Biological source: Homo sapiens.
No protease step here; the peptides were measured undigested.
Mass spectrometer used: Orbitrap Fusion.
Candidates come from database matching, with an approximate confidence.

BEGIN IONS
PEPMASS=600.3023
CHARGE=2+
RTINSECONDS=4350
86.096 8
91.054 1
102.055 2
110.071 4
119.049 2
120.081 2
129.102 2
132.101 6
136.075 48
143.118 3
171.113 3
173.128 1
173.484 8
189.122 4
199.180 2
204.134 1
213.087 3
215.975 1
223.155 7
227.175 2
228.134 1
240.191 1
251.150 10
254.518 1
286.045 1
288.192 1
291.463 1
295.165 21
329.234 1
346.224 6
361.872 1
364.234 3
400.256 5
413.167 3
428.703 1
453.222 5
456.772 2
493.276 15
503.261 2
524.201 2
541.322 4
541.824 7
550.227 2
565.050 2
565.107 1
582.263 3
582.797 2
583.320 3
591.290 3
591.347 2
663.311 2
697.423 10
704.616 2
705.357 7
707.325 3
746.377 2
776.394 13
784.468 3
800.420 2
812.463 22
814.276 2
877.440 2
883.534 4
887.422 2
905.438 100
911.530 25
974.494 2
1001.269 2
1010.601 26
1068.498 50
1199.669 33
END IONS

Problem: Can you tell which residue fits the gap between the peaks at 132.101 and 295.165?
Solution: Measured gap 163.064 versus residue mass 163.063: a match to tyrosine (Y).

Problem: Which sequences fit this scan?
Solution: HLLEPDAEYL
Est. probability: 99%

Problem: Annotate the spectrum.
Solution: b8 905.438; b9 1068.498; Y immonium 136.075; y2 295.165; b4 493.276; b7 776.394; b2 251.150; L/I immonium 86.096; b6 705.357; a2 223.155; y1 132.101; b3-H2O 346.224; b8²⁺ 453.222; H immonium 110.071; y6 707.325; b3 364.234; prec-H2O²⁺ 591.290; int(EPDA) 413.167; int(PD) 213.087; int(LL-CO) 199.180; int(LL) 227.175; a8 877.440; b8-H2O 887.422; E immonium 102.055

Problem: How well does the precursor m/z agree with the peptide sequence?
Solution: Theoretical m/z 600.3008; mass error +2.5 ppm.

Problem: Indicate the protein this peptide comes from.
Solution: Large ribosomal subunit protein mL38 (MRPL38, Q96DV4), residues 224 to 233.